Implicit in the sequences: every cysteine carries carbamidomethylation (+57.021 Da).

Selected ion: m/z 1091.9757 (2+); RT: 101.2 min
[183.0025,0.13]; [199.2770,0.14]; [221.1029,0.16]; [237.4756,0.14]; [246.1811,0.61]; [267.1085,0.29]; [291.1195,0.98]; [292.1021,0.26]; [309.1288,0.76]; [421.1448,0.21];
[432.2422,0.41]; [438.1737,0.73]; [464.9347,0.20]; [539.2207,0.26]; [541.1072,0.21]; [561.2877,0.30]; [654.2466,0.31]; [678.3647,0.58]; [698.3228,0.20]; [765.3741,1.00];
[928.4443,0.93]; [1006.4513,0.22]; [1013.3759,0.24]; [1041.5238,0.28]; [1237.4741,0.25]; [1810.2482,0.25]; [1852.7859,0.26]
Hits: {"GNHETDNMNQIYGFEGEVK picked at isotope +1": 0.80, "GNHETDNMNQ[Deamidated]IYGFEGEVK": 0.10}
Protein match: Serine/threonine-protein phosphatase 5 (PPP5C, P53041)
Protein positions: 302-320
Interpreted peaks (first sequence): y2 = 246.1811; internal HE = 267.1085; b3-H2O = 291.1195; b3-NH3 = 292.1021; b3 = 309.1288; b4-NH3 = 421.1448; y4 = 432.2422; b4 = 438.1737; b5 = 539.2207; y5 = 561.2877; b6 = 654.2466; y7 = 765.3741; y8 = 928.4443; b9 = 1013.3759; y9 = 1041.5238

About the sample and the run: The analysed material came from Homo sapiens. Peptides were produced with trypsin as the protease. The spectra were recorded with HCD fragmentation.